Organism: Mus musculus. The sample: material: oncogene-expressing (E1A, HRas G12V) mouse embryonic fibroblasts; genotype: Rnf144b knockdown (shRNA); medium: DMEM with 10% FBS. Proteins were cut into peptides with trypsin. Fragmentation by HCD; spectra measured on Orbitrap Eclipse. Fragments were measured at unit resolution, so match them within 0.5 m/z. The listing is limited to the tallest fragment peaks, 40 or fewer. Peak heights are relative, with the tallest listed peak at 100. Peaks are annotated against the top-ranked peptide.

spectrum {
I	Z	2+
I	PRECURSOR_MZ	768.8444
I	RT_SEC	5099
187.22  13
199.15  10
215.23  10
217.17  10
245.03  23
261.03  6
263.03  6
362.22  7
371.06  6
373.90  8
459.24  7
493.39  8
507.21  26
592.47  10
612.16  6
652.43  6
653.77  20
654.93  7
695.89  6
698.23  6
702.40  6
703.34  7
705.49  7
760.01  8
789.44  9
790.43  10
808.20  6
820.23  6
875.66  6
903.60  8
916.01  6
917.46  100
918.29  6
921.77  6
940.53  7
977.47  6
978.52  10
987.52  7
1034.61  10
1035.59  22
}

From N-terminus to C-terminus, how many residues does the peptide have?
The peptide has 13 residues.

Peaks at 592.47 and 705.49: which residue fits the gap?
Gap 113.02: leucine or isoleucine (L/I), residue mass 113.08.

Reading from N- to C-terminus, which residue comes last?
R (arginine).

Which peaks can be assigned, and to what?
y5 (592.47); y6 (705.49); y7 (820.23); y8 (917.46); y8++ (459.24); b2 (245.03); b4 (507.21); a2 (217.17); parent-H2O++ (760.01); y8 isotope (918.29)

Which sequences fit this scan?
DEFDIPDLTDNSR
Assignment confidence: 99%
Competing matches: none close

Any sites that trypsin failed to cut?
No, none.